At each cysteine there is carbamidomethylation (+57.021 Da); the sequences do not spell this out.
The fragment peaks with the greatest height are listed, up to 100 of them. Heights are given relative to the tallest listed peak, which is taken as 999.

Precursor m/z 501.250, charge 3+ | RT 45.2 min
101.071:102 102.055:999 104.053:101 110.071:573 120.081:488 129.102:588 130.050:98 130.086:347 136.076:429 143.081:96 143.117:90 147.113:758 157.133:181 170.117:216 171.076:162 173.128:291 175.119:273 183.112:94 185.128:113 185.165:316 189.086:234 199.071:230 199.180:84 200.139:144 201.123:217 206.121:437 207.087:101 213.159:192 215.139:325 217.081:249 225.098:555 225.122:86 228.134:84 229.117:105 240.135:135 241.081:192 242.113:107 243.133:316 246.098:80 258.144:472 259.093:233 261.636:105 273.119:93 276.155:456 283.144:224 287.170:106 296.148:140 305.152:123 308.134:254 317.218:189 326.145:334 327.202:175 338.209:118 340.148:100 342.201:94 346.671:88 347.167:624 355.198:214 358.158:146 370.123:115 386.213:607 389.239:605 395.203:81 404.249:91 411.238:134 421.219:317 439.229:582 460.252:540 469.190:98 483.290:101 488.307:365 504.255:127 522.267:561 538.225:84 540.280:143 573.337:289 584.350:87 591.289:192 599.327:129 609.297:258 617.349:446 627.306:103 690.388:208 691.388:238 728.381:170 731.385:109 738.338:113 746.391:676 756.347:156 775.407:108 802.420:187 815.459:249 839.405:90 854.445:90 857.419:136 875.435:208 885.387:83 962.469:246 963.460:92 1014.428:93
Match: HSTITSEEEVLEK
Est. probability: 99%
Modified residues: none | Formula: C63H104N16O26 | Share of listed intensity explained: 48% | Bonds covered: 11 of 12 | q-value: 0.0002
Peak annotations: 147.113 [y1+], 276.155 [y2+], 389.239 [y3+], 488.307 [y4+], 617.349 [y5+], 746.391 [y6+], 875.435 [y7+], 962.469 [y8+], 225.098 [b2+], 326.145 [b3+], 439.229 [b4+], 540.280 [b5+], 627.306 [b6+], 756.347 [b7+], 885.387 [b8+], 1014.428 [b9+], 129.102 [y1-H2O+], 130.086 [y1-NH3+], 258.144 [y2-H2O+], 728.381 [y6-H2O+], 857.419 [y7-H2O+], 207.087 [b2-H2O+], 308.134 [b3-H2O+], 421.219 [b4-H2O+], 522.267 [b5-H2O+], 261.636 [b5-H2O++], 609.297 [b6-H2O+], 305.152 [b6-H2O++], 738.338 [b7-H2O+], 411.238 [a4+], 340.148 [int. EEV-H2O], 342.201 [int. EVL], 358.158 [int. EEV], 102.055 [Imm-E], 110.071 [Imm-H]

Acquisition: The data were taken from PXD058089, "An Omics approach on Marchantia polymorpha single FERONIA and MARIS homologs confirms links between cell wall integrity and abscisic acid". The sample under study is from Marchantia polymorpha. The digestion used trypsin. Fragment spectra were generated by HCD and measured on Q Exactive Plus.